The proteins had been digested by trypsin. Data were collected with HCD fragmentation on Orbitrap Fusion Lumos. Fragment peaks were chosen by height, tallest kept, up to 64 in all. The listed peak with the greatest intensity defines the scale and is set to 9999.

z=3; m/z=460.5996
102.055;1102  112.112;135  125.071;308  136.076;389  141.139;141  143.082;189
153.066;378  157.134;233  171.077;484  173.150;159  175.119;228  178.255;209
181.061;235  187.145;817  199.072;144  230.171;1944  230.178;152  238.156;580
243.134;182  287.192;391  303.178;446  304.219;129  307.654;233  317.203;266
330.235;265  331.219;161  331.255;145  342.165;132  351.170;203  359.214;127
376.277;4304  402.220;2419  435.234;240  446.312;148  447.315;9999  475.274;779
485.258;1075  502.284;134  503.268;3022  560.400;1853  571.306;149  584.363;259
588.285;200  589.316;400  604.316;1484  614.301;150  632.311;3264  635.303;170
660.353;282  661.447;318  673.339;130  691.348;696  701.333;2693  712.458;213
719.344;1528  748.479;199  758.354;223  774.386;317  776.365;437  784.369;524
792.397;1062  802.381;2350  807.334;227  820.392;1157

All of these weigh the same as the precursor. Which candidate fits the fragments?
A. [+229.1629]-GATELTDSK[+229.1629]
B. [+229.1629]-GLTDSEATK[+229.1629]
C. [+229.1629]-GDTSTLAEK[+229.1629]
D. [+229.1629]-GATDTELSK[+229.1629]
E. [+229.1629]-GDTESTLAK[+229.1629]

Answer: E

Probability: 99%
Peak assignments: 376.28 (y1 +K[+229.1629]); 447.32 (y2 +A); 560.40 (y3 +L); 661.45 (y4 +T); 748.48 (y5 +S); 287.19 (b1 +[+229.1629]-G); 402.22 (b2 +D); 503.27 (b3 +T); 632.31 (b4 +E); 719.34 (b5 +S); 820.39 (b6 +T); 485.26 (b3-H2O); 614.30 (b4-H2O); 701.33 (b5-H2O); 802.38 (b6-H2O); 475.27 (a3); 604.32 (a4); 691.35 (a5); 792.40 (a6); 102.06 (imm(E)); 230.17 (cleaved tag)